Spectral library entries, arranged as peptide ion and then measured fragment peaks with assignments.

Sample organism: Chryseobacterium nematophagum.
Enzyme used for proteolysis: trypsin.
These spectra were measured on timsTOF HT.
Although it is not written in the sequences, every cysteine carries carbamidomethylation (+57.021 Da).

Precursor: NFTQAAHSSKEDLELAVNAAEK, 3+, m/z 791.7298
532.27 [1] [y(5)+]
631.34 [4] [y(6)+]
702.38 [7] [y(7)+]
715.34 [3] [b(13)++]
770.35 [3] [b(7)+]
779.86 [2] [b(14)++]
780.37 [3] [b(14)++ iso1]
781.05 [1]
815.46 [7] [y(8)+]
836.90 [1]
836.91 [1]
870.92 [1]
906.46 [1] [y(17)++]
942.49 [1]
944.49 [2] [y(9)+]
944.52 [3]
1057.60 [1] [y(10)+]
1316.59 [3] [b(12)+]
1411.66 [2] [b(13)-H2O+]
1429.70 [1] [b(13)+]
1516.78 [1] [y(14)+]
1541.70 [2] [b(14)-NH3+]
1541.74 [1]
1559.76 [3]
1671.79 [3] [b(15)+]
1740.89 [3] [y(16)+]
1742.83 [3] [b(16)+]
1811.94 [2] [y(17)+]
1882.98 [3] [y(18)+]
1993.97 [2] [y(19)-NH3+]
2011.01 [3] [y(19)+]
2095.06 [2] [y(20)-NH3+]
2112.06 [18] [y(20)+]
2225.09 [1]
2228.07 [1]
2260.13 [2]
2269.09 [2]
2356.16 [10]
2373.18 [100] [parent+]
2377.18 [5]
Reliability: 0.99

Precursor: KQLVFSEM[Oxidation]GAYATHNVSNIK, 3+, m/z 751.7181
461.27 [3] [y(4)+]
469.31 [4] [b(4)+]
616.39 [4] [b(5)+]
674.38 [6] [y(6)+]
679.35 [2]
745.72 [3] [parent-H2O+++]
746.05 [4] [parent-NH3+++]
811.45 [9] [y(7)+]
912.49 [9] [y(8)+]
965.99 [4]
983.53 [8] [y(9)+]
1107.54 [2]
1107.56 [3] [b(10)+]
1146.59 [7] [y(10)+]
1274.65 [3] [y(12)+]
1276.66 [4]
1422.70 [2]
1484.74 [6]
1502.71 [2]
1503.76 [37]
1573.78 [3]
1637.76 [8] [y(15)+]
1720.82 [5] [y(16)-CH4SO+]
1766.82 [2] [y(16)-H2O+]
1784.83 [12] [y(16)+]
1883.90 [7] [y(17)+]
1932.98 [4] [y(18)-CH4SO+]
1993.94 [4] [b(18)+]
1995.98 [13]
2061.04 [2] [y(19)-CH4SO+]
2107.02 [4]
2107.03 [7] [b(19)+]
2109.02 [3]
2125.04 [8] [y(19)+]
2162.12 [3]
2171.12 [4]
2189.14 [31]
2236.12 [10]
2253.04 [2]
2253.14 [100] [parent+]
Reliability: 0.99